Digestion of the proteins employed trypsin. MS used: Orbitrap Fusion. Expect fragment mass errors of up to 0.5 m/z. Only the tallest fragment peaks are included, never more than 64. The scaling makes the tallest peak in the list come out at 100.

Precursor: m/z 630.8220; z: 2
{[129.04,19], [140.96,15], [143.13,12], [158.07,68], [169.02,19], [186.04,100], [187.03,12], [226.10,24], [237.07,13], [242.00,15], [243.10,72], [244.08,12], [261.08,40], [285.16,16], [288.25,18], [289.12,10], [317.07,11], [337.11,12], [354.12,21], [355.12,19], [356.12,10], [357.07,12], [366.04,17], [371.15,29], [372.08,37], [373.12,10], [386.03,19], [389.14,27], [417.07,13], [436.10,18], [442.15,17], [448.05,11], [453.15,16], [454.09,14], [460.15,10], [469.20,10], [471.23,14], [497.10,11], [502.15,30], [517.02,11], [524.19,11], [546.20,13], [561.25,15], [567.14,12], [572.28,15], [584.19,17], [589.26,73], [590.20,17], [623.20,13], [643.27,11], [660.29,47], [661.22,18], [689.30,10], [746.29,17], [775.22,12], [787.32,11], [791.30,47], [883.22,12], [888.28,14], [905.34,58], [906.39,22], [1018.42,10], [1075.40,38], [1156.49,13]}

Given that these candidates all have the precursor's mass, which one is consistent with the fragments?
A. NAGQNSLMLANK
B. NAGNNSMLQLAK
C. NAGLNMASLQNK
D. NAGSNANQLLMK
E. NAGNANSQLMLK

It's C: NAGLNMASLQNK.

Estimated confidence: very high, 99%
Identified fragments:
y1-H2O: 129.04
a2: 158.07
b2-NH3: 169.02
b2: 186.04
b3-NH3: 226.10
b3 or y2-H2O: 243.10
y2: 261.08
b4: 356.12
y3-H2O: 371.15
y3-NH3: 372.08
y3-NH3+i: 373.12
y3: 389.14
a5: 442.15
b5-NH3: 453.15
y4: 502.15
y5-NH3: 572.28
b6-NH3: 584.19
y5: 589.26
y5+i: 590.20
y6-NH3: 643.27
y6: 660.29
y6+i: 661.22
y7: 791.30
y8: 905.34
y8+i: 906.39
y9: 1018.42
y10: 1075.40